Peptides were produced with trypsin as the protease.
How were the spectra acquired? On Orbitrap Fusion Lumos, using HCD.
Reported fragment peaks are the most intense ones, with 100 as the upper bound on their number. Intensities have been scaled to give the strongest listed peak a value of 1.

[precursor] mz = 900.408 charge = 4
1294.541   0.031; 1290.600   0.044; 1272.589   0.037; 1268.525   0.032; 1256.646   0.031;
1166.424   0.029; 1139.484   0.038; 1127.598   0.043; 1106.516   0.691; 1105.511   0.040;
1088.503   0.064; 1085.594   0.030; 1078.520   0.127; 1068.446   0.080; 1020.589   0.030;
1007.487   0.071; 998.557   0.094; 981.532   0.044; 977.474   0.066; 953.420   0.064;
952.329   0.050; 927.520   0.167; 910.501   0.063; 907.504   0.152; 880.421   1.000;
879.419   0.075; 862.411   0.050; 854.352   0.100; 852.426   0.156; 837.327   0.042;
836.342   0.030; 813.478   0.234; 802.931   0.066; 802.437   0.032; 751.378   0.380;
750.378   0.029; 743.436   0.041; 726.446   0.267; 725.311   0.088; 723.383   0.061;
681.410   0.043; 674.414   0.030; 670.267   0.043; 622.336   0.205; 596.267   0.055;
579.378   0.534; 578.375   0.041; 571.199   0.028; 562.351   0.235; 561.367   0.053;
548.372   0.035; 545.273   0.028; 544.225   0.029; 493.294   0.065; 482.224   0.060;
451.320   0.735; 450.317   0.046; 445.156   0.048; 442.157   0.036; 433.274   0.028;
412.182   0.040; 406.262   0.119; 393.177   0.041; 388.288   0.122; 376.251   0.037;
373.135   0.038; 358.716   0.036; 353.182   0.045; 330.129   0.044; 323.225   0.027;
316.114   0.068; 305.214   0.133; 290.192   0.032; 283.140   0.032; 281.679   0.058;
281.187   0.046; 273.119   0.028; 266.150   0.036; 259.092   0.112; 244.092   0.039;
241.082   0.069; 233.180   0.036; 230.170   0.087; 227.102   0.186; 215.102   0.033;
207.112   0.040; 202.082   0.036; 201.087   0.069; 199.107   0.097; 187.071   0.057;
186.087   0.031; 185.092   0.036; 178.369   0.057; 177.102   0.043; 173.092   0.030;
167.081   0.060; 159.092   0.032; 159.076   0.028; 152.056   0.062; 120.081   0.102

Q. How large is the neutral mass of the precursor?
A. 3597.603 Da, found by subtracting 1.00728 from the m/z and multiplying the difference by 4.

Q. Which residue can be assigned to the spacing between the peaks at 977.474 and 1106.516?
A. The gap amounts to 129.042; the matching residue is glutamate (E) at residue mass 129.043.

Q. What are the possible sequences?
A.
1. [+304.2071]-TSEEEPEPSVS[+79.9663]ENEEVDAEEANSFQK[+304.2071] 95%
2. [+304.2071]-TSEEEPEPS[+79.9663]VSENEEVDAEEANSFQK[+304.2071] 5%

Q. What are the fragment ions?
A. {"880.421": "b5", "451.320": "y1", "1106.516": "b7", "579.378": "y2", "751.378": "b4", "726.446": "y3", "562.351": "y2-NH3", "813.478": "y4", "622.336": "b3", "227.102": "EP internal", "927.520": "y5", "852.426": "a5", "305.214": "whole tag", "1078.520": "a7", "406.262": "b1", "259.092": "EE internal", "120.081": "Imm-F", "199.107": "EP-CO internal", "998.557": "y6", "201.087": "AE internal", "241.082": "EE-H2O internal", "316.114": "DAE internal", "977.474": "b6", "493.294": "b2", "1088.503": "b7-H2O", "910.501": "y5-NH3", "723.383": "a4", "167.081": "PS-H2O internal", "281.679": "y2-NH3^2+", "187.071": "DA internal", "561.367": "y2-H2O", "862.411": "b5-H2O", "445.156": "DAEE internal", "330.129": "AEE internal", "1290.600": "b9", "981.532": "y6-NH3", "1127.598": "y7", "244.092": "EN internal", "373.135": "ENE internal", "1272.589": "b9-H2O", "185.092": "PS internal", "202.082": "NS internal", "215.102": "VD internal", "290.192": "y2^2+", "186.087": "AN internal", "1256.646": "y8", "173.092": "AE-CO internal", "273.119": "ANS internal", "159.076": "DA-CO internal"}

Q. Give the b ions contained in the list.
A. b1, b2, b3, b4, b5, b6, b7 and b9.

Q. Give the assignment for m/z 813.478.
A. The ion observed at m/z 813.478 is y4. It represents the last 4 residues (SFQK), charge 1+.

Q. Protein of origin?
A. Beta-taxilin (Txlnb, Q8VBT1), residues 476 to 501.